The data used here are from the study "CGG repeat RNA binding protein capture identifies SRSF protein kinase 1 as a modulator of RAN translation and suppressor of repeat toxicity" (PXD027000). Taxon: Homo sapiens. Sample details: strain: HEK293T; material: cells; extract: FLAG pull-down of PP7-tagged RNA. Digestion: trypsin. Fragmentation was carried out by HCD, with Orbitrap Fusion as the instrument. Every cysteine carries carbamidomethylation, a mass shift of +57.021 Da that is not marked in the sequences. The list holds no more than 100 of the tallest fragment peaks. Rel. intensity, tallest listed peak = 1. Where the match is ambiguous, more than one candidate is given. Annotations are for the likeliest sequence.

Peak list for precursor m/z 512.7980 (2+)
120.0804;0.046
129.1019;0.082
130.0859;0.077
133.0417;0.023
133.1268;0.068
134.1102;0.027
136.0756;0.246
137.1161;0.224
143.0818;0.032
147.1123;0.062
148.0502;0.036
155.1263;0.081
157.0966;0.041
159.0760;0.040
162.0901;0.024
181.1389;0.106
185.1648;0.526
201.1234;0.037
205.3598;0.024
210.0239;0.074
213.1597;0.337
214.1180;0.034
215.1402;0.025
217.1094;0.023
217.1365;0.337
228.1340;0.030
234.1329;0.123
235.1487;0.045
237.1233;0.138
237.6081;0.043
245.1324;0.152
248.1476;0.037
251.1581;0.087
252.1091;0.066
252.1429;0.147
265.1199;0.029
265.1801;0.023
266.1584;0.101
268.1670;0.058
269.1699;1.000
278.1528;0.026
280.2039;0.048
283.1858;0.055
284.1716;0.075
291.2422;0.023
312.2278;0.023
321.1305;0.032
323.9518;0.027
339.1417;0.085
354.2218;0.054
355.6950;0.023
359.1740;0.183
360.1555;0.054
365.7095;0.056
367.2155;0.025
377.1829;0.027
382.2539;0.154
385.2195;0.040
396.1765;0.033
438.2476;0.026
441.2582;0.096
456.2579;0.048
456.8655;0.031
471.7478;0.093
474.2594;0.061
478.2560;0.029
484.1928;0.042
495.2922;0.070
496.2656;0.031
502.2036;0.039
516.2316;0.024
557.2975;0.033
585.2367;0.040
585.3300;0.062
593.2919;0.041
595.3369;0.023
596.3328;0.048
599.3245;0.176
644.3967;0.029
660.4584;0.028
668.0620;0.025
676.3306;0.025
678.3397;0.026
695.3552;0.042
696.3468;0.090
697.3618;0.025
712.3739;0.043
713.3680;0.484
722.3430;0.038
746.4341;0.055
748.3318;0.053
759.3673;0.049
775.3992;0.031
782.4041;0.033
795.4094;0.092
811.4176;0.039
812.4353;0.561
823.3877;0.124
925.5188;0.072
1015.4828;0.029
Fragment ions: 155.1263 y1, 283.1858 y2, 354.2218 y3, 441.2582 y4, 599.3245 y6, 713.3680 y7, 812.4353 y8, 925.5188 y9, 213.1597 b2, 312.2278 b3, 137.1161 y1-H2O, 266.1584 y2-NH3, 695.3552 y7-H2O, 696.3468 y7-NH3, 795.4094 y8-NH3, 495.2922 b5-H2O, 185.1648 a2
Sequence: VLVNSASAQK(+8.01) 99%
Modifications: a heavy SILAC label on K10
Molecular formula: C37[13C]6H77N11[15N]2O15
Precursor mass error: +1.0 ppm
Explained intensity: 35%
Bond coverage: 8 of 9
From protein: CLIP-associating protein 2 (CLASP2, O75122)
Protein positions: 483-492
Organism: Homo sapiens
Residues whose order the peaks leave open: S5-A6